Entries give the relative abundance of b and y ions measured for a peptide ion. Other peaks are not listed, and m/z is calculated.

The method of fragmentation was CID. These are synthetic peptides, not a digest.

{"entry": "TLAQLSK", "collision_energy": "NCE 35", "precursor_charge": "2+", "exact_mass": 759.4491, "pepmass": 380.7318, "mz": [147.1128, 215.1390, 234.1448, 286.1761, 330.2080, 347.2289, 475.2875, 527.3188, 546.3246, 614.3508, 659.4086], "ab": [100, 3501, 300, 200, 100, 200, 400, 200, 10000, 100, 200], "ion": ["y1", "b2", "y2", "b3", "y6 2+", "y3", "y4", "b5", "y5", "b6", "y6"]}

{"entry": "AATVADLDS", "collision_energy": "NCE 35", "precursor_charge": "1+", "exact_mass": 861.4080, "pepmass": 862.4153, "mz": [343.1976, 414.2347, 520.2249, 529.2617, 619.2933, 642.3457, 720.3410, 757.3727], "ab": [200, 500, 800, 1200, 700, 6401, 900, 10000], "ion": ["b4", "b5", "y5", "b6", "y6", "b7", "y7", "b8"]}

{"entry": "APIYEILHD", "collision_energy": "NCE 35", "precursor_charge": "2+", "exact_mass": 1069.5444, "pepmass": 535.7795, "mz": [169.0972, 249.1396, 271.1037, 282.1812, 384.1878, 395.1925, 445.2445, 451.7346, 469.2607, 497.2718, 500.2609, 574.2871, 626.3144, 687.3712, 789.3777, 800.4553, 902.4618, 999.5146], "ab": [600, 500, 1000, 800, 700, 100, 900, 1400, 2700, 2100, 10000, 600, 3401, 500, 6699, 1000, 3301, 200], "ion": ["b2", "y4 2+", "y2", "b3", "y3", "y6 2+", "b4", "y7 2+", "b8 2+", "y4", "y8 2+", "b5", "y5", "b6", "y6", "b7", "y7", "y8"]}

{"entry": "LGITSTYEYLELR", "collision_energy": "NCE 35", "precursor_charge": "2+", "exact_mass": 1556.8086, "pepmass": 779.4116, "mz": [284.1969, 288.2030, 385.2445, 417.2456, 472.2766, 530.3297, 573.3243, 587.2930, 637.8168, 693.3930, 694.3588, 722.8696, 736.3876, 822.4356, 865.4302, 985.4989, 1028.4935, 1086.5466, 1141.5775, 1173.5786, 1270.6201, 1274.6263, 1383.7042, 1387.7103, 1444.7318], "ab": [500, 2000, 1899, 4099, 700, 3201, 700, 200, 600, 5098, 3101, 300, 900, 6699, 1100, 10000, 1100, 6299, 1600, 8101, 1200, 6699, 500, 200, 300], "ion": ["b3", "y2", "b4", "y3", "b5", "y4", "b6", "y9 2+", "y10 2+", "y5", "y11 2+", "y12 2+", "b7", "y6", "b8", "y7", "b9", "y8", "b10", "y9", "b11", "y10", "b12", "y11", "y12"]}

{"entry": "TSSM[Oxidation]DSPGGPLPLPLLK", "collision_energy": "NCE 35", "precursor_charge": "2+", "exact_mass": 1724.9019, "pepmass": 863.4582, "mz": [260.1969, 373.2809, 423.1544, 470.3337, 502.8288, 538.1813, 551.3552, 583.4178, 594.8712, 625.2134, 680.4705, 722.2662, 725.9023, 769.4183, 779.2876, 812.9344, 836.3091, 890.6074, 933.3618, 947.6288, 1004.6503, 1046.4459, 1101.7030, 1143.4987, 1188.7351, 1256.5828, 1303.7620, 1450.7974, 1466.7196, 1579.8036], "ab": [100, 200, 200, 4399, 400, 700, 200, 200, 300, 1300, 5098, 100, 300, 2400, 300, 200, 900, 1700, 100, 1000, 800, 2200, 10000, 200, 2500, 3799, 1000, 100, 600, 1300], "ion": ["y2", "y3", "b4", "y4", "y10 2+", "b5", "y11 2+", "y5", "y12 2+", "b6", "y6", "b7", "y14 2+", "y15 2+", "b8", "y16 2+", "b9", "y8", "b10", "y9", "y10", "b11", "y11", "b12", "y12", "b13", "y13", "y14", "b15", "b16"]}

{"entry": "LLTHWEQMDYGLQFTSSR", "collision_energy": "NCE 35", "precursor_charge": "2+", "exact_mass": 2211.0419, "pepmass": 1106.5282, "mz": [349.1830, 450.2307, 465.2820, 587.2804, 597.2991, 651.3613, 652.8006, 659.3002, 725.3577, 744.3530, 780.4039, 781.3512, 838.4418, 874.3909, 881.9165, 895.4632, 908.4625, 932.4404, 942.9203, 975.9564, 993.4442, 1039.5029, 1049.9862, 1058.5265, 1154.5299, 1173.5535, 1304.5940, 1317.5933, 1374.6147, 1432.6526, 1487.6987, 1561.6952, 1615.7573, 1747.7744, 1762.8258, 1863.8734, 1884.8334, 1950.9055], "ab": [400, 900, 1000, 100, 2600, 2300, 700, 200, 3201, 200, 2800, 1200, 1400, 300, 100, 6001, 2000, 100, 6899, 500, 5698, 2500, 200, 10000, 6001, 4299, 3701, 2700, 1200, 4600, 2200, 5298, 1600, 4700, 800, 200, 200, 200], "ion": ["y3", "y4", "b4", "y10 2+", "y5", "b5", "y11 2+", "b10 2+", "y6", "b12 2+", "b6", "y13 2+", "y7", "y14 2+", "b14 2+", "y8", "b7", "b15 2+", "y15 2+", "b16 2+", "y16 2+", "b8", "y17 2+", "y9", "b9", "y10", "y11", "b10", "b11", "y12", "b12", "y13", "b13", "y14", "b14", "b15", "y15", "b16"]}

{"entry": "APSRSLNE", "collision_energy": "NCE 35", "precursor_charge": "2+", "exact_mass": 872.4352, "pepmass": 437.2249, "mz": [148.0604, 169.0972, 262.1034, 306.6768, 353.1799, 363.6983, 375.1874, 401.7063, 412.2303, 462.2195, 499.2623, 612.3464, 618.3206, 705.3526, 726.3893, 802.4053], "ab": [1400, 900, 2300, 200, 100, 2900, 300, 10000, 800, 300, 300, 4299, 200, 3799, 4099, 300], "ion": ["y1", "b2", "y2", "b6 2+", "y6 2+", "b7 2+", "y3", "y7 2+", "b4", "y4", "b5", "b6", "y5", "y6", "b7", "y7"]}

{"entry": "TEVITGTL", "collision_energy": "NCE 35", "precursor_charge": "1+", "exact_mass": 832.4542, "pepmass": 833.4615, "mz": [330.1660, 391.2187, 443.2500, 504.3028, 544.2977, 601.3192, 603.3712, 702.3668], "ab": [1938, 1531, 2754, 2654, 3264, 2959, 1632, 10000], "ion": ["b3", "y4", "b4", "y5", "b5", "b6", "y6", "b7"]}

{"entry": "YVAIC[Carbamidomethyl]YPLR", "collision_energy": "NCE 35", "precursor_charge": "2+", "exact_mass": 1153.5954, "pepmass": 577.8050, "mz": [175.1190, 263.1390, 288.2030, 334.1761, 354.6785, 385.2558, 411.2206, 447.2602, 496.2733, 548.3191, 607.2908, 708.3497, 770.3542, 821.4338, 892.4709, 980.4910, 991.5394], "ab": [100, 3101, 100, 2200, 300, 1100, 200, 2600, 500, 2400, 800, 6602, 700, 2400, 10000, 200, 200], "ion": ["y1", "b2", "y2", "b3", "y5 2+", "y3", "y6 2+", "b4", "y8 2+", "y4", "b5", "y5", "b6", "y6", "y7", "b8", "y8"]}

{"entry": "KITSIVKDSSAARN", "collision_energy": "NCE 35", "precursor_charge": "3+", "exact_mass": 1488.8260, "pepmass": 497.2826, "mz": [242.1863, 289.1619, 343.2340, 360.1990, 424.7147, 430.2660, 431.2361, 443.2738, 474.2489, 518.2681, 530.7909, 543.3501, 565.8244, 574.3069, 601.3430, 605.3002, 624.8307, 642.4185, 679.3936, 681.3728, 720.3271, 770.5134, 848.4221, 947.4905], "ab": [300, 100, 300, 800, 1000, 300, 1600, 1700, 1200, 1300, 400, 700, 100, 1200, 200, 2200, 7202, 1500, 600, 10000, 2800, 300, 500, 200], "ion": ["b2", "y2", "b3", "y3", "y8 2+", "b4", "y4", "b8 2+", "y9 2+", "y5", "y10 2+", "b5", "b11 2+", "y11 2+", "b12 2+", "y6", "y12 2+", "b6", "b13 2+", "y13 2+", "y7", "b7", "y8", "y9"]}

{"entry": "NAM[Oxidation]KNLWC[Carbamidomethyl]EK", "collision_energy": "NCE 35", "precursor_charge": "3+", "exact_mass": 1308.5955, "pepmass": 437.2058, "mz": [147.1128, 186.0873, 276.1554, 288.1339, 311.6363, 344.6760, 368.1783, 461.2177, 489.2473, 562.7650, 575.2606, 598.2836, 622.2654, 688.3447, 735.3494], "ab": [200, 1200, 200, 400, 1000, 1600, 1000, 200, 1200, 10000, 1200, 4399, 5400, 800, 400], "ion": ["y1", "b2", "y2", "b5 2+", "y4 2+", "b6 2+", "y5 2+", "b4", "y7 2+", "y8 2+", "b5", "y9 2+", "y4", "b6", "y5"]}

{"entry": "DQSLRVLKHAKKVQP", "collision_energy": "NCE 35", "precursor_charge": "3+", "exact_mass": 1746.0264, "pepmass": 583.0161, "mz": [244.1292, 343.1976, 350.1928, 404.2454, 444.2089, 468.2929, 471.2926, 524.8349, 539.3118, 574.3691, 574.8304, 599.3875, 600.3100, 638.8779, 652.4197, 670.4246, 699.3784, 702.9254, 708.9617, 752.4595, 807.4835, 812.4625, 816.4888, 935.5785, 940.5574, 1048.6626], "ab": [200, 100, 100, 3000, 200, 600, 600, 900, 7700, 4800, 2200, 600, 300, 600, 200, 1200, 500, 900, 400, 2200, 1899, 800, 10000, 100, 2200, 100], "ion": ["y2", "y3", "b6 2+", "y7 2+", "b4", "y8 2+", "y4", "y9 2+", "b9 2+", "y10 2+", "b10 2+", "y5", "b5", "b11 2+", "y11 2+", "y6", "b6", "b12 2+", "y12 2+", "b13 2+", "y7", "b7", "b14 2+", "y8", "b8", "y9"]}

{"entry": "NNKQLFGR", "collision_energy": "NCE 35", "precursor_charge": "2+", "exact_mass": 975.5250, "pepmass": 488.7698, "mz": [175.1190, 229.0931, 232.1404, 243.1270, 246.6501, 299.6690, 357.1881, 373.2032, 374.7269, 379.2088, 401.7140, 431.7483, 492.2929, 598.3307, 620.3515, 745.3992, 748.4464, 802.4206], "ab": [2344, 625, 781, 156, 156, 312, 1094, 312, 10000, 1719, 312, 2188, 312, 469, 4375, 156, 1406, 781], "ion": ["y1", "b2", "y2", "b4 2+", "y4 2+", "b5 2+", "b3", "b6 2+", "y6 2+", "y3", "b7 2+", "y7 2+", "y4", "b5", "y5", "b6", "y6", "b7"]}